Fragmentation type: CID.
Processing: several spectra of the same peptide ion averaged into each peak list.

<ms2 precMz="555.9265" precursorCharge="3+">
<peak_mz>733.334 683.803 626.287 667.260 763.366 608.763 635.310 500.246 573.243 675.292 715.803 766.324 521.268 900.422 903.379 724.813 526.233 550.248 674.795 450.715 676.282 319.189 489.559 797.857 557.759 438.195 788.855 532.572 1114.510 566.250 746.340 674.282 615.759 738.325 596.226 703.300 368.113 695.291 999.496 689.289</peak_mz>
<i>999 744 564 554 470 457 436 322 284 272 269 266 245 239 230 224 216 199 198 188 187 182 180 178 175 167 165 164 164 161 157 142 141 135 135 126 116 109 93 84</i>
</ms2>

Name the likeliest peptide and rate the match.
- AEVDHDVHQNAMTAK: secure, 99%

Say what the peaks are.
{"319.189": "y3+", "521.268": "y5+", "635.310": "y6+", "763.366": "y7+", "900.422": "y8+", "450.715": "y8++", "999.496": "y9+", "500.246": "y9++", "1114.510": "y10+", "557.759": "y10++", "626.287": "y11++", "683.803": "y12++", "733.334": "y13++", "797.857": "y14++", "667.260": "b6+", "766.324": "b7+", "903.379": "b8+", "573.243": "b10++", "608.763": "b11++", "674.282": "b12++", "724.813": "b13++", "746.340": "y7-NH3+", "674.795": "y12-H2O++", "675.292": "y12-NH3++", "788.855": "y14-H2O++", "715.803": "b13-H2O++", "738.325": "a7+", "550.248": "precursor-NH3+++", "368.113": "internal DHD"}

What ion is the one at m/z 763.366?
It is y7+ at m/z 763.366: the last 7 residues (QNAMTAK), charge 1+.

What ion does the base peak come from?
Identity of m/z 733.334: y13++ - the last 13 residues (VDHDVHQNAMTAK), charge 2+.